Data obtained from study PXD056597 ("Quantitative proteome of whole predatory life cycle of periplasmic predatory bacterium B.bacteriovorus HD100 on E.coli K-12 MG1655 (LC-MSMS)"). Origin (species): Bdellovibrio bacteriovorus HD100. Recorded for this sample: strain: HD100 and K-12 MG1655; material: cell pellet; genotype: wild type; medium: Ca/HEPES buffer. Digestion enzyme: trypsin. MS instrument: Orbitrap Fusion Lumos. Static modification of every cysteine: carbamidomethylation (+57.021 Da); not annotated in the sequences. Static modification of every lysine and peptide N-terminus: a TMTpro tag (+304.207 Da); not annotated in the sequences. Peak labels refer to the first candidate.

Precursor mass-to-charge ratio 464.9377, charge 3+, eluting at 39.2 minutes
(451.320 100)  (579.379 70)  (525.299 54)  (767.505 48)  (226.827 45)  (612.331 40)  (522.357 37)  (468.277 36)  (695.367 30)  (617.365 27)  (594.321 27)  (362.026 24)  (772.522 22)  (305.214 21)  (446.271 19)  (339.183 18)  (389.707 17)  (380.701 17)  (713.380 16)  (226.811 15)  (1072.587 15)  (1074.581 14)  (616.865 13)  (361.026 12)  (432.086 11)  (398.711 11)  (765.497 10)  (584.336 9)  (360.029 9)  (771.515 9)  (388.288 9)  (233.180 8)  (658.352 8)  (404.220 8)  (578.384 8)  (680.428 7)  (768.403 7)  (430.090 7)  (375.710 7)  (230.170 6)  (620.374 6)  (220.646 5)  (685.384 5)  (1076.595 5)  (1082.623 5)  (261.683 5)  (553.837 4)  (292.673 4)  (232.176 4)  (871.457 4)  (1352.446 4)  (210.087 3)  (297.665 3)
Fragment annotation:
451.320  y(1)
522.357  y(2)
261.683  y(2)++
579.379  y(3)
680.428  y(4)
468.277  b(1)
525.299  b(2)
612.331  b(3)
713.380  b(4)
871.457  b(6)
594.321  b(3)-H2O
695.367  b(4)-H2O
584.336  a(3)
685.384  a(4)
305.214  whole tag
Top candidate: YGSTTGAK - 0.99
Modifications: only the fixed ones
Molecular formula: C49[13C]14H103N11[15N]4O19
Theoretical neutral mass: 1391.7906 Da
Precursor error: +0.5 ppm
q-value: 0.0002
Protein: Uncharacterized protein (Bd3772, Q6MGZ3)
Protein's organism: Bdellovibrio bacteriovorus
Neutral mass: 1391.791 Da
Order not fixed by the main ion series: none